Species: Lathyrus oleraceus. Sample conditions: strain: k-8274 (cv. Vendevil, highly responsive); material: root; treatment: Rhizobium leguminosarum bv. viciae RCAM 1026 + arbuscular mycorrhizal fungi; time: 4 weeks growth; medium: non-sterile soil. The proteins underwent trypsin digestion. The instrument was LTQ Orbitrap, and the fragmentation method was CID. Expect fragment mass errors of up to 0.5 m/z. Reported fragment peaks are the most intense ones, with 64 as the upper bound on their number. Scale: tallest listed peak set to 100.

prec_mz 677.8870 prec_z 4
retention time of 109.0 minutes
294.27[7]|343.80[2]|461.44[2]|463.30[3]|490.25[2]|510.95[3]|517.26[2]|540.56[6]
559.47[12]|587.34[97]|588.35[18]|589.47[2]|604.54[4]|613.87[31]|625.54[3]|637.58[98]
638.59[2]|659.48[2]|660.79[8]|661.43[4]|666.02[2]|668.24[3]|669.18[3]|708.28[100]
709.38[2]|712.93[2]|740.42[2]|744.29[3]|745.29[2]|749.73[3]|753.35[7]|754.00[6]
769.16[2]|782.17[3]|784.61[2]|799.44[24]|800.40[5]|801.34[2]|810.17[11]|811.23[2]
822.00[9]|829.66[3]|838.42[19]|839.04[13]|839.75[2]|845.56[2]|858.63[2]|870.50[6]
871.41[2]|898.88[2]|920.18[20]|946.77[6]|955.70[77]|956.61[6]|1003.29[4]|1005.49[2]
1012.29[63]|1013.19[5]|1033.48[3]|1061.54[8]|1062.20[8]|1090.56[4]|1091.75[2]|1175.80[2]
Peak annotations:
294.27  y(5)^2+
461.44  b(8)^2+
490.25  y(4)
510.95  b(9)^2+
559.47  b(17)^3+
587.34  y(5)
588.35  y(5) isotope
613.87  b(18)^3+
625.54  b(12)^2+
637.58  b(19)^3+
660.79  b(13)^2+
708.28  b(21)^3+
753.35  b(15)^2+
799.44  y(7)
800.40  y(7) isotope
810.17  b(16)^2+
822.00  b(24)^3+
838.42  b(17)^2+
870.50  y(8)
871.41  y(8) isotope
920.18  b(18)^2+
955.70  b(19)^2+
1012.29  b(20)^2+
1033.48  y(9)
1061.54  b(21)^2+
1090.56  y(10)
1091.75  y(10) isotope
1175.80  b(23)^2+
Suggested sequence: (ac)-AKDPVRVLVTGAAGQIGYALVPMIAR, 99%
Error: -0.7 ppm
Matched intensity: 84%
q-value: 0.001
Precursor neutral mass: 2707.519 Da
Order not shown by the fragments: A1-L8, T10-A12, G14-Q15, A25-R26